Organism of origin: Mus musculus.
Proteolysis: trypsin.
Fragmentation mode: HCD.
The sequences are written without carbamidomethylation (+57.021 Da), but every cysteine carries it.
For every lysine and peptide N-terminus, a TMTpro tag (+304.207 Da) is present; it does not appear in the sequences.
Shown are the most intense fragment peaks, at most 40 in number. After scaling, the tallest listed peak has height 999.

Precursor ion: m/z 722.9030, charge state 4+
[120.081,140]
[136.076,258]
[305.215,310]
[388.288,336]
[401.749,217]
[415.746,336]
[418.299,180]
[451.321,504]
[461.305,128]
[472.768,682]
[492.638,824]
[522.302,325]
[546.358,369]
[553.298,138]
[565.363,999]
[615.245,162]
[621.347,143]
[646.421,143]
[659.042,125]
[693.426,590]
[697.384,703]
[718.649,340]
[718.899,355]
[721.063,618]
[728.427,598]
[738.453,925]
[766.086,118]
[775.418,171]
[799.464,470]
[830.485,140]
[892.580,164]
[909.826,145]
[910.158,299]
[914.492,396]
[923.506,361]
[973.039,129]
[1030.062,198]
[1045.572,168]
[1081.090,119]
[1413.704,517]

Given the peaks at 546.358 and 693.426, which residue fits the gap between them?
A residue mass of 147.068, that of phenylalanine (F), matches the observed gap of 147.068.

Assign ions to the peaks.
451.321 y(1)
565.363 y(2)
728.427 y(3)
799.464 y(4)
914.492 y(5)
1413.704 y(9)
923.506 y(10)++
973.039 y(11)++
1030.062 y(12)++
418.299 b(1)
546.358 b(2)
693.426 b(3)
830.485 b(4)
415.746 b(4)++
472.768 b(5)++
522.302 b(6)++
738.453 b(7)++
492.638 b(7)+++
621.347 b(10)+++
659.042 b(11)+++
1045.572 b(12)++
697.384 b(12)+++
1081.090 b(13)++
721.063 b(13)+++
775.418 b(14)+++
718.649 parent-NH3++++
615.245 internal-PECLD
646.421 internal-NVK
120.081 imm. F
136.076 imm. Y
305.215 cleaved tag
718.899 parent-NH3++++ M+1

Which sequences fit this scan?
LQFHNVKPECLDAYNK
ID confidence: 0.99

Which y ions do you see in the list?
y1, y2, y3, y4, y5, y9, y10, y11 and y12.

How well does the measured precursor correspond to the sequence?
The error is -0.3 ppm, given a calculated m/z of 722.9032.

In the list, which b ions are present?
b1, b2, b3, b4, b5, b6, b7, b10, b11, b12, b13 and b14.

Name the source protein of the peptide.
Protein NipSnap homolog 2 (Nipsnap2, O55126), residues 71 to 86.